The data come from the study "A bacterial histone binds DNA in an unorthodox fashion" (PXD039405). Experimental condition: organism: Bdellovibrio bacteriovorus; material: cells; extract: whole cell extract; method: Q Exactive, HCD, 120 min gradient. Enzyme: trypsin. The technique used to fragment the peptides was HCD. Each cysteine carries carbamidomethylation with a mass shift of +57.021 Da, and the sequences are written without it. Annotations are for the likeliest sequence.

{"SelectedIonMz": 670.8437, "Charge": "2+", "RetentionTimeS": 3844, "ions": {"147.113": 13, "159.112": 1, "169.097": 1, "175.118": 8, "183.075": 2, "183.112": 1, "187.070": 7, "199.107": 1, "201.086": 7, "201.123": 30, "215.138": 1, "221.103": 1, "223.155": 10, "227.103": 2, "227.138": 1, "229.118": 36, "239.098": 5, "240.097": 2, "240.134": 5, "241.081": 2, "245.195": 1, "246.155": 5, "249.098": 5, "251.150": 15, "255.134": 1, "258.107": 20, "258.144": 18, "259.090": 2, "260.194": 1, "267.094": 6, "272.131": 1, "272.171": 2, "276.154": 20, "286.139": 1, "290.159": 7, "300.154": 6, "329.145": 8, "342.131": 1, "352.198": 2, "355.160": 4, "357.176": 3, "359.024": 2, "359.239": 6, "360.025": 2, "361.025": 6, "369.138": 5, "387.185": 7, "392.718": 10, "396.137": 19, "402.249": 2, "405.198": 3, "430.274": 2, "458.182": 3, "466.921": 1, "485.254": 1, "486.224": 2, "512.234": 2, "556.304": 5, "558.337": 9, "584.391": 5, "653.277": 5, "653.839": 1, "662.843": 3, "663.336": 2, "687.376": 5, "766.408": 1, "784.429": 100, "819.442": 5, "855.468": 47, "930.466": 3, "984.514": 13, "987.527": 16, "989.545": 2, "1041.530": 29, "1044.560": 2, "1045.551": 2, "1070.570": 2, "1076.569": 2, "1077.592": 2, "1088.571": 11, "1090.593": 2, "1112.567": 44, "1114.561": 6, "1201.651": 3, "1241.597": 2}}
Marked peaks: 169.097 -> AP internal, 175.118 -> y1, 183.075 -> EA-H2O internal, 187.070 -> GE internal, 199.107 -> PE-CO internal, 201.086 -> EA internal, 201.123 -> a2, 227.103 -> PE internal, 229.118 -> b2, 240.097 -> EQ-H2O internal, 246.155 -> y2, 258.107 -> EQ internal, 300.154 -> b3, 329.145 -> EQA internal, 355.160 -> PEQ internal, 357.176 -> b4, 359.239 -> y3, 392.718 -> y7²⁺, 430.274 -> y4, 558.337 -> y5, 687.376 -> y6, 784.429 -> y7, 855.468 -> y8, 984.514 -> y9, 1041.530 -> y10, 1112.567 -> y11, 1241.597 -> y12
Proposed peptide: VEAGEAPEQALAR 99%
Mods: none
Error: -0.3 ppm
Matched intensity: 61%
Bond coverage: 12 of 12
From protein: 8-oxo-dGTP diphosphatase (mutT, Q6ML06)
Species: Bdellovibrio bacteriovorus
Measured neutral mass: 1339.673 Da
Order taken from the database: none